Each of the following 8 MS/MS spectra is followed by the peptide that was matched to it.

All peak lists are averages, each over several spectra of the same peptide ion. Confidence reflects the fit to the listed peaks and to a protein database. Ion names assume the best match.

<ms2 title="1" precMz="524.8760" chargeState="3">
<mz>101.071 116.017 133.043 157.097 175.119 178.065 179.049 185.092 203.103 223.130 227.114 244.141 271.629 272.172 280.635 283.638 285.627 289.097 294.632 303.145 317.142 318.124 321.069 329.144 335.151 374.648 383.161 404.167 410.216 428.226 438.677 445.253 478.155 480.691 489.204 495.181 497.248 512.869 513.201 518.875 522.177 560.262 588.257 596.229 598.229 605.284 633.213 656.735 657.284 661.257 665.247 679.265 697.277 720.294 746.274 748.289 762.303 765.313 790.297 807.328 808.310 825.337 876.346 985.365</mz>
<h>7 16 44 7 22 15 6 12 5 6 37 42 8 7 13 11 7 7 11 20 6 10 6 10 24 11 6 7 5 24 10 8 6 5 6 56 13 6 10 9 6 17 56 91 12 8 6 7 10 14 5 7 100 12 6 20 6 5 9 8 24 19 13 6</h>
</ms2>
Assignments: 101.071 imm(Q) | 133.043 imm(C(cam)) | 157.097 internal-PS-CO | 175.119 y1 | 185.092 internal-PS | 203.103 internal-TT | 227.114 b2-NH3 | 244.141 b2 | 285.627 b5-H2O(2+) | 289.097 internal-C(cam)Q | 294.632 b5(2+) | 317.142 y2-H2O | 318.124 y2-NH3 | 321.069 internal-C(cam)C(cam) | 335.151 y2 | 374.648 b6(2+) | 404.167 y6-H2O(2+) | 410.216 b4-H2O | 428.226 b4 | 438.677 b7(2+) | 478.155 y3-NH3 | 480.691 b8-NH3(2+) | 489.204 b8(2+) | 495.181 y3 | 518.875 p-H2O(3+) | 560.262 a5 | 588.257 b5 | 596.229 y4 | 633.213 internal-PSC(cam)C(cam)Q | 656.735 y10-NH3(2+) | 665.247 y10(2+) | 679.265 y5-H2O | 697.277 y5 | 720.294 a6 | 748.289 b6 | 807.328 y6-H2O | 808.310 y6-NH3 | 825.337 y6 | 876.346 b7 | 985.365 y7
Candidate sequences: {"SRPSC(cam)C(cam)QTTC(cam)C(cam)R": 0.99}
Backbone bonds with an ion: 9 of 11

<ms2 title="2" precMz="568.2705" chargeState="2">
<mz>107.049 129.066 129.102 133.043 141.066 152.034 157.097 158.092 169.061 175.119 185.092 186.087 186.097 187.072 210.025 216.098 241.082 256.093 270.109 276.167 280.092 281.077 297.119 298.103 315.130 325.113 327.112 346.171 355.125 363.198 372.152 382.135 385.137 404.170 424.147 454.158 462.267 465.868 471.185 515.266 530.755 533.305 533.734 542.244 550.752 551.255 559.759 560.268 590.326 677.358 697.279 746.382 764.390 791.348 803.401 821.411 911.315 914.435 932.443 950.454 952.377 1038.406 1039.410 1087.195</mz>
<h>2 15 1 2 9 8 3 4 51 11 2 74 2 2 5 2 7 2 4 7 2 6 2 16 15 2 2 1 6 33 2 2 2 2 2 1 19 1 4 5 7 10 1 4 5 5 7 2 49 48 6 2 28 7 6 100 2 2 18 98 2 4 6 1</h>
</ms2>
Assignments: 129.066 internal-GA | 158.092 a2 | 169.061 b2-NH3 | 175.119 y1 | 186.087 b2 | 187.072 internal-EG | 216.098 internal-SGA | 276.167 y2 | 297.119 b3-H2O | 298.103 b3-NH3 | 315.130 b3 | 346.171 y3-NH3 | 355.125 b4-NH3 | 363.198 y3 | 372.152 b4 | 462.267 y4 | 530.755 y11-H2O(2+) | 533.305 y5 | 559.759 p-NH3(2+) | 560.268 p-NH3(2+) iso1 | 590.326 y6 | 677.358 y7 | 746.382 y8-H2O | 764.390 y8 | 803.401 y9-H2O | 821.411 y9 | 932.443 y10-H2O | 950.454 y10
Candidate sequences: {"GQEGSSGAVSTR": 0.99}
Backbone bonds with an ion: 10 of 11

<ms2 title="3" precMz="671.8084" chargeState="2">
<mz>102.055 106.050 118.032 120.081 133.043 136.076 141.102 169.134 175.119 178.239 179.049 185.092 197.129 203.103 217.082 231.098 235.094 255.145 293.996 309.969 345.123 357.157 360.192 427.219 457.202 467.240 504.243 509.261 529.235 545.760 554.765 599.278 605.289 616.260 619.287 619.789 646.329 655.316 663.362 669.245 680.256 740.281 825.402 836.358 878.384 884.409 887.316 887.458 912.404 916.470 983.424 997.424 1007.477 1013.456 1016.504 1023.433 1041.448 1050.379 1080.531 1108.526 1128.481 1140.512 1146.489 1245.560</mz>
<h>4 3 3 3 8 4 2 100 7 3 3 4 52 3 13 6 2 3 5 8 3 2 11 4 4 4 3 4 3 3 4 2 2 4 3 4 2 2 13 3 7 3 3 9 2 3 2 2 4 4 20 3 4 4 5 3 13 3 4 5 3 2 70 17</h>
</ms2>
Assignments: 102.055 imm(E) | 106.050 y1 | 120.081 imm(F) | 133.043 imm(C(cam)) | 136.076 imm(Y) | 169.134 a2 | 185.092 internal-PS | 197.129 b2 | 203.103 internal-TE-CO | 217.082 y2-H2O | 231.098 internal-TE | 235.094 y2 | 345.123 internal-PSC(cam) | 360.192 b3 | 467.240 internal-YFR | 504.243 b8(2+) | 545.760 b9-H2O(2+) | 554.765 b9(2+) | 619.287 b10(2+) | 619.789 b10(2+) iso1 | 646.329 b5-NH3 | 663.362 b5 | 680.256 y6 | 836.358 y7 | 983.424 y8 | 1007.477 b8 | 1080.531 a9 | 1108.526 b9 | 1128.481 y9-H2O | 1146.489 y9 | 1245.560 y10
Candidate sequences: {"PVYFRPSC(cam)TES": 0.99}
Backbone bonds with an ion: 8 of 10

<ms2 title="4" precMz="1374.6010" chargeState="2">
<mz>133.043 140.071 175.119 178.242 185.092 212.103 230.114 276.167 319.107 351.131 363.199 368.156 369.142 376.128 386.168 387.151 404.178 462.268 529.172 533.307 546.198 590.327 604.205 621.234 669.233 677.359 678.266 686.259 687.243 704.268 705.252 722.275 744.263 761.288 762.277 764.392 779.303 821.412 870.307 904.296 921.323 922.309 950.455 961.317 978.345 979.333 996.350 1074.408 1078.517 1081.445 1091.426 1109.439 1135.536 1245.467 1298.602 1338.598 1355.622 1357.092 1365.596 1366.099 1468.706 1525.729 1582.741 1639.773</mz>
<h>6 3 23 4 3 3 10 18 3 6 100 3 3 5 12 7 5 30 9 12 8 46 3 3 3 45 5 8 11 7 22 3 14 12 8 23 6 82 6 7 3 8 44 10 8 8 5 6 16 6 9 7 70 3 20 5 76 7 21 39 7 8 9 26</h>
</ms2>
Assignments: 133.043 imm(C(cam)) | 175.119 y1 | 212.103 b2-H2O | 230.114 b2 | 276.167 y2 | 319.107 internal-C(cam)GT | 363.199 y3 | 376.128 internal-C(cam)GTG | 386.168 b4-H2O | 387.151 b4-NH3 | 404.178 b4 | 462.268 y4 | 533.307 y5 | 546.198 b5-H2O | 590.327 y6 | 604.205 b6-NH3 | 621.234 b6 | 677.359 y7 | 704.268 b7-H2O | 705.252 b7-NH3 | 722.275 b7 | 761.288 b8-H2O | 762.277 b8-NH3 | 764.392 y8 | 779.303 b8 | 821.412 y9 | 921.323 b9-H2O | 922.309 b9-NH3 | 950.455 y10 | 978.345 b10-H2O | 979.333 b10-NH3 | 996.350 b10 | 1078.517 y11 | 1081.445 a11 | 1091.426 b11-H2O | 1109.439 b11 | 1135.536 y12 | 1298.602 y13 | 1338.598 y14-NH3 | 1355.622 y14 | 1365.596 p-H2O(2+) | 1366.099 p-NH3(2+) | 1468.706 y15 | 1525.729 y16 | 1582.741 y17 | 1639.773 y18
Candidate sequences: {"QTSSC(cam)GTGC(cam)GIGGGIGYGQEGSSGAVSTR": 0.99}
Backbone bonds with an ion: 24 of 28

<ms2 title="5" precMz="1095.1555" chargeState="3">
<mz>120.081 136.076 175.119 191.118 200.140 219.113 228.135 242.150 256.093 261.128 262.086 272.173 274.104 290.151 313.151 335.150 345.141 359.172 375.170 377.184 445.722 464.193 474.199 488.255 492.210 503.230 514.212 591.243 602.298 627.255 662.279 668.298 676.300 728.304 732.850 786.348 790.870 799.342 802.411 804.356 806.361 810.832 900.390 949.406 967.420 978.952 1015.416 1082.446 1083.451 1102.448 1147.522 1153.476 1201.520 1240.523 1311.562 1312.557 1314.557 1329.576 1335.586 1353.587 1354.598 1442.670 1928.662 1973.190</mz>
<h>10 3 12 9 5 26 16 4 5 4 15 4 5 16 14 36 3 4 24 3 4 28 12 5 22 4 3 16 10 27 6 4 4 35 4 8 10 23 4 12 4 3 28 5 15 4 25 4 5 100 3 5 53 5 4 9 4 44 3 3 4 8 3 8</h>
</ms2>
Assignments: 120.081 imm(F) | 136.076 imm(Y) | 175.119 y1 | 191.118 a2 | 200.140 internal-IN-CO | 219.113 b2 | 228.135 internal-IN | 242.150 internal-LQ | 256.093 internal-ASD-H2O | 261.128 internal-LM(ox) | 262.086 internal-M(ox)N | 274.104 internal-ASD | 290.151 b3 | 313.151 internal-PSQ | 335.150 y2 | 345.141 internal-AASD | 359.172 b4-H2O | 375.170 internal-NLM(ox) | 377.184 b4 | 464.193 y3 | 474.199 b5-H2O | 488.255 internal-INLM(ox) | 492.210 b5 | 503.230 internal-M(ox)NLQ | 591.243 internal-PSQYD | 627.255 y4 | 662.279 internal-PSQYDA | 676.300 b7 | 728.304 y5 | 786.348 b8-H2O | 799.342 y6 | 804.356 b8 | 900.390 y7 | 949.406 b9-H2O | 967.420 b9 | 1015.416 y8 | 1082.446 b10 | 1083.451 b10 iso1 | 1102.448 y9 | 1153.476 b11 | 1201.520 y10 | 1240.523 b12 | 1311.562 y11-H2O | 1312.557 y11-NH3 | 1329.576 y11 | 1335.586 b13-H2O | 1353.587 b13 | 1354.598 b13 iso1 | 1442.670 y12
Candidate sequences: {"FAASDPSQYDASINLM(ox)NLQVSDTATYEC(cam)R": 0.99}
Backbone bonds with an ion: 23 of 28

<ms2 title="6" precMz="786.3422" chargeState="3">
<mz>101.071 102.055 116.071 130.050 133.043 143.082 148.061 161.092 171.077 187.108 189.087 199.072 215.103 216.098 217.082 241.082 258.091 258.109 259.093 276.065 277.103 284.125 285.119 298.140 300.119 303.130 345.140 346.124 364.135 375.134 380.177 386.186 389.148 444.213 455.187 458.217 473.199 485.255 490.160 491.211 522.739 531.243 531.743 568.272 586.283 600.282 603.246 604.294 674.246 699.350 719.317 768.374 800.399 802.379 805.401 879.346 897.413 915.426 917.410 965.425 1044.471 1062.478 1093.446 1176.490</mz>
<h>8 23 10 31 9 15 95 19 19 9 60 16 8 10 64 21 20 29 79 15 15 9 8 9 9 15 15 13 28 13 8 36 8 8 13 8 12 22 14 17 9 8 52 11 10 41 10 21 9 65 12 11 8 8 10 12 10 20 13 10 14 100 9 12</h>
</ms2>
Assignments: 101.071 imm(Q) | 102.055 imm(E) | 130.050 y1-H2O | 133.043 imm(C(cam)) | 148.061 y1 | 161.092 a2 | 171.077 b2-H2O | 187.108 internal-VS | 189.087 b2 | 199.072 internal-DT-H2O | 215.103 internal-VD | 216.098 internal-SQ | 217.082 internal-DT | 258.091 internal-PC(cam) | 258.109 b3-H2O | 259.093 y2-H2O | 276.065 internal-DC(cam) | 277.103 y2 | 285.119 internal-SSQ-H2O | 303.130 internal-SSQ | 345.140 b4-H2O | 346.124 y3-H2O | 364.135 y3 | 375.134 internal-DC(cam)V | 386.186 internal-PC(cam)K | 389.148 internal-LDC(cam) | 444.213 internal-SQLD | 473.199 b5-H2O | 485.255 internal-PC(cam)KV | 490.160 internal-DC(cam)VD | 491.211 b5 | 522.739 y9-H2O(2+) | 531.743 y9(2+) | 586.283 b6-H2O | 600.282 internal-PC(cam)KVD | 604.294 b6 | 699.350 internal-PC(cam)KVDV | 719.317 b7 | 805.401 y7 | 879.346 b8 | 965.425 y8 | 1044.471 y9-H2O | 1062.478 y9 | 1093.446 b10 | 1176.490 b11-H2O
Candidate sequences: {"STSSQLDC(cam)VDTTPC(cam)KVDVSEE": 0.99}
Backbone bonds with an ion: 12 of 20

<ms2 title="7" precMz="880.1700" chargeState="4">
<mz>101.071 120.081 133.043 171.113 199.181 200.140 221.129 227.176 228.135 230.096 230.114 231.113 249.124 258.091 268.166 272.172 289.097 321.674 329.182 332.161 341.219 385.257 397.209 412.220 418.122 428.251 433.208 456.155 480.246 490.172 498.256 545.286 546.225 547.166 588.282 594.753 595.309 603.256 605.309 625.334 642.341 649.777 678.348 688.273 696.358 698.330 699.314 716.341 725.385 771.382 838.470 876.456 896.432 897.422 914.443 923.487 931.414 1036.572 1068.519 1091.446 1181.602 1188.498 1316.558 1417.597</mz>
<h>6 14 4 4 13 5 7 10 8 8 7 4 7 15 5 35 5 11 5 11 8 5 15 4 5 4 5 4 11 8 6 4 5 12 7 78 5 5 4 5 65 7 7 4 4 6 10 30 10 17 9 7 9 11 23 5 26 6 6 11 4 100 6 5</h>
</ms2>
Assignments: 101.071 imm(Q) | 120.081 imm(F) | 133.043 imm(C(cam)) | 171.113 internal-GL | 199.181 a2 | 200.140 internal-LN-CO | 221.129 internal-TF-CO | 227.176 b2 | 228.135 internal-LN | 230.096 internal-PC(cam)-CO | 230.114 internal-TQ | 231.113 internal-TF-H2O | 249.124 internal-TF | 258.091 internal-PC(cam) | 268.166 internal-PGL | 272.172 y2 | 289.097 internal-C(cam)Q | 321.674 y5(2+) | 329.182 internal-TLN | 341.219 b3 | 385.257 y3 | 397.209 internal-PGLE | 418.122 internal-PC(cam)C(cam) | 428.251 b4 | 490.172 internal-NSC(cam)Q | 498.256 internal-PGLET | 545.286 y4 | 546.225 y8(2+) | 547.166 internal-PC(cam)C(cam)E | 588.282 b5 | 594.753 y9(2+) | 595.309 internal-PTPGLE | 642.341 y5 | 649.777 y10-H2O(2+) | 698.330 b6-H2O | 699.314 b6-NH3 | 716.341 b6 | 771.382 y6 | 896.432 b8-H2O | 897.422 b8-NH3 | 914.443 b8 | 931.414 y7 | 1068.519 b10 | 1091.446 y8 | 1181.602 b11 | 1188.498 y9 | 1316.558 y10 | 1417.597 y11
Candidate sequences: {"LLNSC(cam)QPTPGLETLNLTTFTQPC(cam)C(cam)EPC(cam)LPR": 0.99}
Backbone bonds with an ion: 18 of 29

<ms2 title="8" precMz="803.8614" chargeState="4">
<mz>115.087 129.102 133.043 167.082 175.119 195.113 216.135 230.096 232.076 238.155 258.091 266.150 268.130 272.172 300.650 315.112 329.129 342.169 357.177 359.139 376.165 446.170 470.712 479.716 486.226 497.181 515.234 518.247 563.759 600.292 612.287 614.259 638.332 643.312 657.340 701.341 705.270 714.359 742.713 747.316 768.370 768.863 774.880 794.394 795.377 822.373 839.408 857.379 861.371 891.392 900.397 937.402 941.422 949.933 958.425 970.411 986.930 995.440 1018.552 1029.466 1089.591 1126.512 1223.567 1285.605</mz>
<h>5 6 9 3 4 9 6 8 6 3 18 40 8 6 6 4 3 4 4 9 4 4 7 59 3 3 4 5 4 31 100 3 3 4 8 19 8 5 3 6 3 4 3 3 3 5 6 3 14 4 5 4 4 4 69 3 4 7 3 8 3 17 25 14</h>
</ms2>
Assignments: 133.043 imm(C(cam)) | 175.119 y1 | 195.113 internal-PP | 216.135 internal-SK | 230.096 internal-PC(cam)-CO | 232.076 b2 | 258.091 internal-PC(cam) | 266.150 internal-PPA | 272.172 y2 | 300.650 y5(2+) | 315.112 internal-GPC(cam) | 329.129 internal-APC(cam) | 342.169 y6-H2O(2+) | 359.139 internal-PC(cam)T | 376.165 internal-C(cam)SK | 446.170 internal-PC(cam)TS | 470.712 y8-H2O(2+) | 479.716 y8(2+) | 486.226 b9(2+) | 515.234 y9(2+) | 563.759 y10(2+) | 600.292 y5 | 612.287 y11(2+) | 638.332 internal-PIGPC(cam)L | 643.312 b12(2+) | 657.340 b6 | 701.341 y6 | 705.270 internal-PC(cam)TSC(cam)V | 714.359 b7 | 794.394 b8-NH3 | 822.373 b15(2+) | 857.379 b16-NH3(2+) | 861.371 y7 | 958.425 y8 | 986.930 b18-NH3(2+) | 995.440 b18(2+) | 1029.466 y9 | 1126.512 y10 | 1223.567 y11 | 1285.605 b12
Candidate sequences: {"AC(cam)SKPIGPC(cam)LSNPC(cam)TSC(cam)VPPAPC(cam)TPC(cam)APR": 0.99}
Backbone bonds with an ion: 15 of 28

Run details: The material is from Homo sapiens. Fragmentation was carried out by HCD.